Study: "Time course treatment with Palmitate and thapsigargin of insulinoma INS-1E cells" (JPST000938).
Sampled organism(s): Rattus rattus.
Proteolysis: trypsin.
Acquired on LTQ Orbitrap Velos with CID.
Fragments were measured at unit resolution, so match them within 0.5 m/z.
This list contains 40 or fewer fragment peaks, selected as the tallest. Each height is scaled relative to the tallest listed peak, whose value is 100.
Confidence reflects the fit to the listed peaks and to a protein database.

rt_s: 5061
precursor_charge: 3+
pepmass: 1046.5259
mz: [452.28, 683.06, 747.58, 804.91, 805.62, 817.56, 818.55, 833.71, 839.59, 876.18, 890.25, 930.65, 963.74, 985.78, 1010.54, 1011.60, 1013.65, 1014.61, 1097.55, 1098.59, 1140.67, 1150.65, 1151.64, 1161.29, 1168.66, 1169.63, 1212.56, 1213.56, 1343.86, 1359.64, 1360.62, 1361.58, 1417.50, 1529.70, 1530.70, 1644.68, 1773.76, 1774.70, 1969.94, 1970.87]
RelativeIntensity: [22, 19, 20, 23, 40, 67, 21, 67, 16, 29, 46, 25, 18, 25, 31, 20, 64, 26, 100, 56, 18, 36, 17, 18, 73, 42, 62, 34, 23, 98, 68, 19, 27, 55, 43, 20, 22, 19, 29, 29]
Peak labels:
m/z 1097.55: y9
m/z 1359.64: y11
m/z 1168.66: b7
m/z 1360.62: y11 iso1
m/z 833.71: b12^2+
m/z 817.56: b4
m/z 1013.65: b6-H2O
m/z 1212.56: y10
m/z 1098.59: y9 iso1
m/z 1529.70: y13
m/z 890.25: b13^2+
m/z 1530.70: y13 iso1
m/z 1169.63: b7 iso1
m/z 1213.56: y10 iso1
m/z 1010.54: y8
m/z 1969.94: y17
m/z 1970.87: y17 iso1
m/z 1014.61: b6-H2O iso1
m/z 930.65: b5
m/z 985.78: y17^2+
m/z 1343.86: y23^2+
m/z 804.91: b11^2+
m/z 452.28: b1
m/z 1773.76: y15
m/z 818.55: b4 iso1
m/z 1644.68: y14
m/z 1011.60: y8 iso1
m/z 747.58: b10^2+
m/z 683.06: b9^2+
m/z 1774.70: y15 iso1
m/z 963.74: b14^2+
m/z 1140.67: a7
m/z 1161.29: y20^2+
m/z 839.59: y6
Ranking:
1. [iTRAQ8plex]-FHLDLTHPVEDGIFDSGNFEQFLR (0.99)
Molecular formula: C137[13C]7H209N36[15N]O42 | Monoisotopic mass: 3136.5561 Da | Precursor error: -0.1 ppm | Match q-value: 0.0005 | Measured neutral mass: 3136.556 Da | Order taken from the database: H2-D4, T6-H7, P8-V9, G17-N18, F19-R24